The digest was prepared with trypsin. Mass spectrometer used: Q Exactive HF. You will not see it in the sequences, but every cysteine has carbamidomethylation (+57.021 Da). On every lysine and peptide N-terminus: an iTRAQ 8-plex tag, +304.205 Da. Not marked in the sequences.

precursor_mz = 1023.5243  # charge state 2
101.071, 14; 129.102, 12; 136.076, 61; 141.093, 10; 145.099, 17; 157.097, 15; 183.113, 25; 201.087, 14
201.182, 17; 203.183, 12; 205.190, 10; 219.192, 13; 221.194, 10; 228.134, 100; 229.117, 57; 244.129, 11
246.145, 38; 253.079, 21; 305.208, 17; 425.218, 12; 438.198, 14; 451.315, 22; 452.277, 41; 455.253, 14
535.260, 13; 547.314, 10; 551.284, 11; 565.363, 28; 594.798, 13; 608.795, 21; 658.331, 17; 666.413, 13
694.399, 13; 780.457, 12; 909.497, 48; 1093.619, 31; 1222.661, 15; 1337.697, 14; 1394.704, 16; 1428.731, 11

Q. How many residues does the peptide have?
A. The peptide is 16 residues long.

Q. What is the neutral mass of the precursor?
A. That works out to 2045.034 Da: (m/z − 1.00728) × 2.

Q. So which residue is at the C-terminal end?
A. V, that is, valine.

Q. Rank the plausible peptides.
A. FLTNELAEDGYSGVQV
Assignment confidence: 99%
Not ruled out: -

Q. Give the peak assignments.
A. immonium Q (101.071), internal-GV-CO (129.102), immonium Y (136.076), internal-GV (157.097), internal-AE (201.087), y2-H2O (228.134), y2-NH3 (229.117), internal-SGV (244.129), y2 (246.145), b1 (452.277), b2 (565.363), b3 (666.413), b4 (780.457), b5 (909.497), b7 (1093.619), b8 (1222.661), b9 (1337.697), b10 (1394.704)

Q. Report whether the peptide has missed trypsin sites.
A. There are none.

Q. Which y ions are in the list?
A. y2.

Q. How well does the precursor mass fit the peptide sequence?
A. With a calculated m/z of 1023.5203, the error comes to +3.9 ppm.